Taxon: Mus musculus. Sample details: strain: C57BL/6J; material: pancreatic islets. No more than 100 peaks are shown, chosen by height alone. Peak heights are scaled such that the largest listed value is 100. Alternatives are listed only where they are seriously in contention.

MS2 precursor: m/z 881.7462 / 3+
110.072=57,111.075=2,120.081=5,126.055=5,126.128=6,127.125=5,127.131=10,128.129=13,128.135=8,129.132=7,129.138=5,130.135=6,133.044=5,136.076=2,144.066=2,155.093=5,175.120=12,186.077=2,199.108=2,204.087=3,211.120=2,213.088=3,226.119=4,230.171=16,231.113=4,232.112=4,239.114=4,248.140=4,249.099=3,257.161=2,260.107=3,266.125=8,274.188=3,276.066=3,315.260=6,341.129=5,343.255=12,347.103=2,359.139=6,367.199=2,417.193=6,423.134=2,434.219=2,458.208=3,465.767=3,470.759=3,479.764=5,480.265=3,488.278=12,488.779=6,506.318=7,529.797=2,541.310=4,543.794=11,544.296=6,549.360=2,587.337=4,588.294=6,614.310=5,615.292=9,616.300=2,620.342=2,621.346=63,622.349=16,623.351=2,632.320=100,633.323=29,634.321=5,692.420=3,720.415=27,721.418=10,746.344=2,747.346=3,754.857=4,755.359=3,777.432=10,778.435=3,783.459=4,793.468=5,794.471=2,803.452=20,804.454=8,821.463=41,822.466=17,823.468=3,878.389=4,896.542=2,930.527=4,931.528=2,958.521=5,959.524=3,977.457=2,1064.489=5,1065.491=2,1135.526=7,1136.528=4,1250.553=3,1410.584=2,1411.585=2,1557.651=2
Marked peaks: immonium H at 110.07; immonium H isotope at 111.08; immonium F at 120.08; reporter at 126.13; reporter at 127.13; reporter at 127.13; reporter at 128.13; reporter at 128.14; reporter at 129.13; reporter at 129.14; reporter at 130.14; immonium C(cam) at 133.04; immonium Y at 136.08; y1 at 175.12; int(PT) at 199.11; int(TH-28) at 211.12; int(DP) at 213.09; cleaved tag at 230.17; int(VM) at 231.11; int(C(+57.02)V-28) at 232.11; int(TH) at 239.11; y2-17 at 257.16; int(C(+57.02)V) at 260.11; int(HQ) at 266.13; y2 at 274.19; int(C(+57.02)N(+0.98)) at 276.07; a1 at 315.26; int(PTC(+57.02)-18) at 341.13; b1 at 343.26; int(C(+57.02)N(+0.98)A) at 347.10; int(PTC(+57.02)) at 359.14; y3-17 at 417.19; int(FC(+57.02)N(+0.98)) at 423.13; y3 at 434.22; int(PTC(+57.02)V) at 458.21; b6-18^2+ at 470.76; b6^2+ at 479.76; b6^2+ isotope at 480.27; b2 at 506.32; b7^2+ at 543.79; b7^2+ isotope at 544.30; y5-18 at 614.31; y5-17 at 615.29; y5-17 isotope at 616.30; b3 at 621.35; b3 isotope at 622.35; b3 2nd isotope at 623.35; y5 at 632.32; y5 isotope at 633.32; y5 2nd isotope at 634.32; a4 at 692.42; b4 at 720.42; b4 isotope at 721.42; b10-17^2+ at 746.34; y6 at 747.35; b10^2+ at 754.86; b10^2+ isotope at 755.36; a5 at 793.47; a5 isotope at 794.47; b5-18 at 803.45; b5-18 isotope at 804.45; b5 at 821.46; b5 isotope at 822.47; b5 2nd isotope at 823.47; y7 at 878.39; a6 at 930.53; a6 isotope at 931.53; b6 at 958.52; b6 isotope at 959.52; y8 at 977.46; y9 at 1064.49; y9 isotope at 1065.49; y10 at 1135.53; y10 isotope at 1136.53; y11 at 1250.55; y12 at 1410.58; y12 isotope at 1411.59; y13 at 1557.65
Suggested sequence: (+229.16)-LYN(+0.98)VTHQFC(+57.02)N(+0.98)ASVMDPTC(+57.02)VR (confidence 0.99)
Modified residues: a TMT 6/10/11-plex tag on the N-terminus, deamidation on N3, carbamidomethylation on C9, deamidation on N10 and carbamidomethylation on C18
Precursor mass error: +1.4 ppm
Explained intensity: 89%
Species: Mus musculus
Residues whose order the peaks leave open: P16-T17